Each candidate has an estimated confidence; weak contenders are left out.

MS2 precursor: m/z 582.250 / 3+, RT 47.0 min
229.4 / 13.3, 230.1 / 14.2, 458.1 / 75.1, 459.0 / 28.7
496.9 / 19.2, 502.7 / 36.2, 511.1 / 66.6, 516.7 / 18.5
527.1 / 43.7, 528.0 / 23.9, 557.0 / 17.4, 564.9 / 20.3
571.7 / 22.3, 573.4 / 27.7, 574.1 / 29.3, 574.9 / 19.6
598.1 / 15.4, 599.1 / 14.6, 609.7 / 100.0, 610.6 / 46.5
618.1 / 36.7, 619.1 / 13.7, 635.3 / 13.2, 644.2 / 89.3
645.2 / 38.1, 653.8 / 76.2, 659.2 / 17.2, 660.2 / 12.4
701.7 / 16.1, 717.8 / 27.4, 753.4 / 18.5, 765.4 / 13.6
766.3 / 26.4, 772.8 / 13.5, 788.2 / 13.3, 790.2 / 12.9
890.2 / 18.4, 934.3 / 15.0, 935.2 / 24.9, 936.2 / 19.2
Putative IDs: {"M[Oxidation]YLSSSGDNPSNDDVK": "fairly confident, 85%"}
PTMs: oxidation on M1; Elemental formula: C70H109N19O31S; Monoisotopic mass: 1743.7258 Da; Matched intensity: 17%; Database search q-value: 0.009
Ion assignments:
229.4 / 13.3 = unknown, 230.1 / 14.2 = unknown, 458.1 / 75.1 = unknown, 459.0 / 28.7 = unknown
496.9 / 19.2 = unknown, 502.7 / 36.2 = y_9 2+, 511.1 / 66.6 = b_4, 516.7 / 18.5 = unknown
527.1 / 43.7 = unknown, 528.0 / 23.9 = unknown, 557.0 / 17.4 = unknown, 564.9 / 20.3 = unknown
571.7 / 22.3 = unknown, 573.4 / 27.7 = unknown, 574.1 / 29.3 = unknown, 574.9 / 19.6 = unknown
598.1 / 15.4 = b_5, 599.1 / 14.6 = unknown, 609.7 / 100.0 = unknown, 610.6 / 46.5 = unknown
618.1 / 36.7 = y_12 2+, 619.1 / 13.7 = unknown, 635.3 / 13.2 = b_12 2+, 644.2 / 89.3 = unknown
645.2 / 38.1 = unknown, 653.8 / 76.2 = unknown, 659.2 / 17.2 = unknown, 660.2 / 12.4 = unknown
701.7 / 16.1 = unknown, 717.8 / 27.4 = y_14 2+, 753.4 / 18.5 = unknown, 765.4 / 13.6 = unknown
766.3 / 26.4 = unknown, 772.8 / 13.5 = unknown, 788.2 / 13.3 = unknown, 790.2 / 12.9 = unknown
890.2 / 18.4 = unknown, 934.3 / 15.0 = unknown, 935.2 / 24.9 = unknown, 936.2 / 19.2 = unknown

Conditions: Peptides were generated by digestion with trypsin. Fragmentation was carried out by CID. Fragments were measured at unit resolution, so match them within 0.5 m/z.